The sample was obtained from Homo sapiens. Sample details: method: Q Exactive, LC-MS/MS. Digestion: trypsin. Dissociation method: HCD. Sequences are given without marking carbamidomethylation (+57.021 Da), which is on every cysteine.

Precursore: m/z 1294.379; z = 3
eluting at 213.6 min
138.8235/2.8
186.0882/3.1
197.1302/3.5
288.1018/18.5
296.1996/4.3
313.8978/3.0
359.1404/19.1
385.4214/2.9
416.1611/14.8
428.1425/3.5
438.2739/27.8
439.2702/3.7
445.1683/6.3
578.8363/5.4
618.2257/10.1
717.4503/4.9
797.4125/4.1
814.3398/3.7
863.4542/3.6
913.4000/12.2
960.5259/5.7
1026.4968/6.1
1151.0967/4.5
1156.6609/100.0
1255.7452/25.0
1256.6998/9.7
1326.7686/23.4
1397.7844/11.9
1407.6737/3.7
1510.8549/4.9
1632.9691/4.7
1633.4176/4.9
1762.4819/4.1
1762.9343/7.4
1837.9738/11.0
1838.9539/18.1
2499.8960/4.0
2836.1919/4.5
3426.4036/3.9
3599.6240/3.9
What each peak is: 717.4503 (y7); 960.5259 (y9); 1156.6609 (y11); 578.8363 (y11++); 1255.7452 (y12); 1326.7686 (y13); 1397.7844 (y14); 1510.8549 (y15); 288.1018 (b2); 359.1404 (b3); 416.1611 (b4); 618.2257 (b6); 814.3398 (b8); 913.4000 (b9); 1026.4968 (b10); 1837.9738 (b18); 797.4125 (b16-H2O++); 186.0882 (int NA); 197.1302 (int PV); 296.1996 (int PVV)
Ranked matches:
1. [Acetyl]-MNAGSDPVVIVSAARTIIGSFNGALAAVPVQDLGSTVIK (confidence 90%)
Theoretical neutral mass: 3880.0768 Da
Bond coverage: 15 of 38
Species: Homo sapiens
Observed mass: 3880.115 Da